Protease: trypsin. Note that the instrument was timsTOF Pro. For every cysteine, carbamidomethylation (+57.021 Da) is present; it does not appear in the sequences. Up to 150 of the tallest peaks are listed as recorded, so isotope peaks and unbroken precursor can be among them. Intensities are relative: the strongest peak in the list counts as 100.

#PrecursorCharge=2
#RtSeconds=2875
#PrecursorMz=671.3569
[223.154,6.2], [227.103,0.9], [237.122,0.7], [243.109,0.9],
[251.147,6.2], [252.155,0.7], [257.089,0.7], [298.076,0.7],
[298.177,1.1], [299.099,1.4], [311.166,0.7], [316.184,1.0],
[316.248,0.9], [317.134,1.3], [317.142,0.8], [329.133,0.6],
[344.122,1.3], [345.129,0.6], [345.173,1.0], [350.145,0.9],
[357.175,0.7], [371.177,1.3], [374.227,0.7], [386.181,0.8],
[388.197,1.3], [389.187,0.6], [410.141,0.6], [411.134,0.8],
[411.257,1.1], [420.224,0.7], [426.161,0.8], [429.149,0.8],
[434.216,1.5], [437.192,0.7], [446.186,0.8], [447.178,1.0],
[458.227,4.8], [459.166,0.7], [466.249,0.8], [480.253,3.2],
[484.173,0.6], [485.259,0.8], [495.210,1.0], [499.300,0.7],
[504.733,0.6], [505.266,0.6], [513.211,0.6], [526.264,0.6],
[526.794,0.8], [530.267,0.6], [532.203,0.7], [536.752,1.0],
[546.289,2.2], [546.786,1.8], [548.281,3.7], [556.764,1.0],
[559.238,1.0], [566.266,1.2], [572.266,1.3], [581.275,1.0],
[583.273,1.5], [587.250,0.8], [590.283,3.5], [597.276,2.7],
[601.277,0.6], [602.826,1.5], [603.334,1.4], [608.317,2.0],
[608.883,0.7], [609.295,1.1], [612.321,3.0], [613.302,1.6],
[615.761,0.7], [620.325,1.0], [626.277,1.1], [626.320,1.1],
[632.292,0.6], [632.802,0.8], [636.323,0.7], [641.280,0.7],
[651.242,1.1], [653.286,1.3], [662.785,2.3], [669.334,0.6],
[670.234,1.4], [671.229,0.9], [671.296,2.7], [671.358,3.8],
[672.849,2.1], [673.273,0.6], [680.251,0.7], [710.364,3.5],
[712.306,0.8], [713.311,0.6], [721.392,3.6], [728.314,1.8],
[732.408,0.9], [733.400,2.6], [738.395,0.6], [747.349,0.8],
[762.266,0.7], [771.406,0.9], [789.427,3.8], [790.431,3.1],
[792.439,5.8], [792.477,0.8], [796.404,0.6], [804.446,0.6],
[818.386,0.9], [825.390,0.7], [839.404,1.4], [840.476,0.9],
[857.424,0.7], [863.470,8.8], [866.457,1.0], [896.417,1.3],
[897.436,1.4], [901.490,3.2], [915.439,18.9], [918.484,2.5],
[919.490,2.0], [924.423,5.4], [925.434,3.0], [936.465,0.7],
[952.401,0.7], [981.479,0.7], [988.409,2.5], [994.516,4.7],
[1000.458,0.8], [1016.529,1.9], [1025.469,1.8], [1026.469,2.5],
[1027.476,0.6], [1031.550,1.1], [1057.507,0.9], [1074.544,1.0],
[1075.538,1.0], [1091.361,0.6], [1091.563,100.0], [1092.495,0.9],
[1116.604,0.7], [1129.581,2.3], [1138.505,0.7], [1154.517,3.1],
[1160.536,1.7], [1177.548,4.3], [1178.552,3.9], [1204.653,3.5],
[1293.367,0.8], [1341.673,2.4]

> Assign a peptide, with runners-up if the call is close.
1. HIPMAALQTGFR (0.99)

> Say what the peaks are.
223.154 → a2
251.147 → b2
311.166 → b6^2
480.253 → y4
546.289 → y10^2
546.786 → y10^2+i
602.826 → y11^2
603.334 → y11^2+i
608.317 → y5
671.358 → prec^2
721.392 → y6
792.439 → y7
863.470 → y8
994.516 → y9
1074.544 → y10-17
1075.538 → y10-17+i
1091.563 → y10
1204.653 → y11
Further peaks fit a co-eluting peptide: WEEGELYVCR (2+), giving y3 434.216, y4 597.276, y5 710.364, y6 839.404, y8 1025.469, y9 1154.517